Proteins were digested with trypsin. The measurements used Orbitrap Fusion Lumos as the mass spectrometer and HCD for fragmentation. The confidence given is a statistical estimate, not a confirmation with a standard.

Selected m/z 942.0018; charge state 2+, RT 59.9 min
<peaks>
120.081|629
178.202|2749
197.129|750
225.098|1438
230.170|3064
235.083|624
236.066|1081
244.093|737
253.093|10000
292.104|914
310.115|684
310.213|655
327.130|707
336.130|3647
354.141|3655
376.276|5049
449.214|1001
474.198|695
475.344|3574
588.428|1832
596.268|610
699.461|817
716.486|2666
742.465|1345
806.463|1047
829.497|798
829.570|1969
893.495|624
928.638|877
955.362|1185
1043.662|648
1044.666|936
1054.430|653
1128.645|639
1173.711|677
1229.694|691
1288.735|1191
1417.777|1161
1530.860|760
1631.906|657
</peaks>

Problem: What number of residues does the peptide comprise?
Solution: Peptide length = 14 residues.

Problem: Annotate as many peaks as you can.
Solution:
ion	m/z
a2	225.098
whole tag	230.170
b2-18	235.083
b2	253.093
b3-18	336.130
b3	354.141
y1	376.276
b4-18	449.214
y2	475.344
y3	588.428
b5	596.268
y4-17	699.461
y4	716.486
y5	829.570
y6	928.638
b8	955.362
y7	1043.662
b9	1054.430

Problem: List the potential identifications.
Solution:
* DHTLEDEDVIQIVK[+229.1629] [99%]

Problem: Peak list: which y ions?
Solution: y1, y2, y3, y4, y5, y6 and y7.

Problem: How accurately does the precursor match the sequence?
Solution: The calculated value is m/z 942.0016, and the resulting error is +0.2 ppm.

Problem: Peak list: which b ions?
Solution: b2, b3, b5, b8 and b9.